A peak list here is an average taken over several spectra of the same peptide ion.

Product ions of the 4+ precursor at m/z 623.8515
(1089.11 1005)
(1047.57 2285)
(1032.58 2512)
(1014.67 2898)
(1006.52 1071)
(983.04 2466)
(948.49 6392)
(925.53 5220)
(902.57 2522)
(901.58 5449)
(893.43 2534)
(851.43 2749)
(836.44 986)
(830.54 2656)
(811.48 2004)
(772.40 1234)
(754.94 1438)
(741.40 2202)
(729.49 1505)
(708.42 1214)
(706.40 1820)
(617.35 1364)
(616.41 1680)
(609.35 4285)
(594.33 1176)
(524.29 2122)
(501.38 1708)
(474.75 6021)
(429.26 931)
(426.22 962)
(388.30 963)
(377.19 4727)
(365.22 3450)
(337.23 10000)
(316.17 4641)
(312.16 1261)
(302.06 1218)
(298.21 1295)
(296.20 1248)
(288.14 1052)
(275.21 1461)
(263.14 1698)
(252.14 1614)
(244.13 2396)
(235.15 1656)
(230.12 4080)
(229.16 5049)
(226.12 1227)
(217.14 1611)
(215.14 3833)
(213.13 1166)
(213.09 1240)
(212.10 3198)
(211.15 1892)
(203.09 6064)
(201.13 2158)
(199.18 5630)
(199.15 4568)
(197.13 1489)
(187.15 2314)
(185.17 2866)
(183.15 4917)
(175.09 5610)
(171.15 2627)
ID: MALIVDPMLATGGSVIATIDLLKK with a sodium ion in place of a proton (+21.982 Da) (unlocalised) [99%]
From protein: Uracil phosphoribosyltransferase (upp, P0A8F0); Residues: 125-148
Peaks accounted for:
ion	m/z
y2+	275.21
y3+	388.30
y4+	501.38
y5+	616.41
y6+	729.49
y7+	830.54
y8+	901.58
y9+	1014.67
y14++	708.42
y19++	983.04
y20++	1032.58
y21++	1089.11
b2+	203.09
b3+	316.17
b4+	429.26
b8+	893.43
b9+	1006.52
a2+	175.09
int(ATG-H2O)	212.10
int(GSV-H2O)	226.12
int(ATG)	230.12
int(GSV)	244.13
int(ALI)	298.21
y8+ M+1	902.57

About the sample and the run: The specimen is from Escherichia coli. MS2 fragmentation method: HCD.